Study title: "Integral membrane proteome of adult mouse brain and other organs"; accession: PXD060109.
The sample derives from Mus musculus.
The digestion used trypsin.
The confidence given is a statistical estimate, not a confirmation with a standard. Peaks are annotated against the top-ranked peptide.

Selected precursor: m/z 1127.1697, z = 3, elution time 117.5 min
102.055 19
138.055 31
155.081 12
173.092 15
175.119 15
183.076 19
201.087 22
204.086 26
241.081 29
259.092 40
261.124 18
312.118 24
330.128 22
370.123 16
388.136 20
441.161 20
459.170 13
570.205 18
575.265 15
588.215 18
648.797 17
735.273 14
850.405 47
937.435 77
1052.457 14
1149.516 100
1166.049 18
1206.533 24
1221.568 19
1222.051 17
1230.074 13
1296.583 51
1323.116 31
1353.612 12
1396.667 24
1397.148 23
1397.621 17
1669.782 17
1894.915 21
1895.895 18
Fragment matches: 175.119 -> y1 +R | 850.405 -> y8 | 937.435 -> y9 +S | 1052.457 -> y10 +D | 1149.516 -> y11 +P | 575.265 -> y11++ | 1296.583 -> y12 +F | 648.797 -> y12++ | 1669.782 -> y15 +PYI | 1894.915 -> y17 +PQ | 1166.049 -> y20++ +NQH[Carbamidomethyl] | 1230.074 -> y21++ +Q | 1323.116 -> y22++ +W | 1396.667 -> y23++ +F | 201.087 -> b2 +EA | 330.128 -> b3 +E | 459.170 -> b4 +E | 588.215 -> b5 +E | 735.273 -> b6 +F | 1222.051 -> b19++ | 261.124 -> y4-NH3++ | 1221.568 -> y21-NH3++ | 183.076 -> b2-H2O | 312.118 -> b3-H2O | 441.161 -> b4-H2O | 570.205 -> b5-H2O | 102.055 -> a1 | 173.092 -> a2 | 155.081 -> int PG | 241.081 -> int EE-H2O | 259.092 -> int EE | 370.123 -> int EEE-H2O | 388.136 -> int EEE
Best hit: EAEEEFWQNQH[Carbamidomethyl]PQPYIFPDSPGGTSFER
Probability correct: 70%
Other candidates: -
Measured neutral mass: 3378.487 Da